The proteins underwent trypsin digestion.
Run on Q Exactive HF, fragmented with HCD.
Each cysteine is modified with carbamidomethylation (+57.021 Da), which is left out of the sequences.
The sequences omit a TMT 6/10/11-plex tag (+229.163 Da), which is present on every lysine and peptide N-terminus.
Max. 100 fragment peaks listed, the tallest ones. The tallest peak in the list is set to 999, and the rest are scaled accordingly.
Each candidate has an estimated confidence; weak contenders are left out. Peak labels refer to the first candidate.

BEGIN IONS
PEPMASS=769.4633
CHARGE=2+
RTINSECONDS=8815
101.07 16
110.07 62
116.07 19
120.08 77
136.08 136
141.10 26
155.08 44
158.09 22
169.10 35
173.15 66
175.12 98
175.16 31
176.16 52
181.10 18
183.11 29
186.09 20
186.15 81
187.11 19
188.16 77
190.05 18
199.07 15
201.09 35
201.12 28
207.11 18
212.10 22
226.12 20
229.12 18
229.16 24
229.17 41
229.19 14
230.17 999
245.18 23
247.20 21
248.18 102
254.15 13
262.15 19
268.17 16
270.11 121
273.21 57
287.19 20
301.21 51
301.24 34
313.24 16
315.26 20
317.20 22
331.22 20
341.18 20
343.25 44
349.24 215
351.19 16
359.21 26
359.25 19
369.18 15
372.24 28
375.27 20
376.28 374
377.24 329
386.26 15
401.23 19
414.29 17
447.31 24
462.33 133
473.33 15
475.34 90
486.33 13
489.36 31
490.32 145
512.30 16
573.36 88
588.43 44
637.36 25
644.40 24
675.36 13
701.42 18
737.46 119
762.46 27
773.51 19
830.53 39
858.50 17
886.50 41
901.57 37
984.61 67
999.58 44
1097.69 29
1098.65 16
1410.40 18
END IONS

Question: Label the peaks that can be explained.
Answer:
ion	m/z
y1 +K	376.28
y2 +V	475.34
y3 +L	588.43
y5 +GQ	773.51
y6 +G	830.53
y7 +A	901.57
b1 +F	377.24
b2 +I	490.32
b3 +M[Oxidation]	637.36
y1-17	359.25
y8-64	984.61
y9-64	1097.69
b3-64	573.36
b4-64	644.40
b5-64	701.42
b7-64	886.50
b8-64	999.58
b9-64	1098.65
a1	349.24
a2	462.33
precursor-64^2	737.46
internal AGG	186.09
Q immonium	101.07
F immonium	120.08
intact tag	230.17

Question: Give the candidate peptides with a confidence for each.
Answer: FIM[Oxidation]AGGQLVK
Certainty: 99%

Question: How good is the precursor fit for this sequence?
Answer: Taking 769.4625 as the calculated m/z, the error equals +1.1 ppm.

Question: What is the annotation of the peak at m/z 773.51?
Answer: m/z 773.51 is identified as y5, representing the last 5 residues (GQLVK), charge 1+.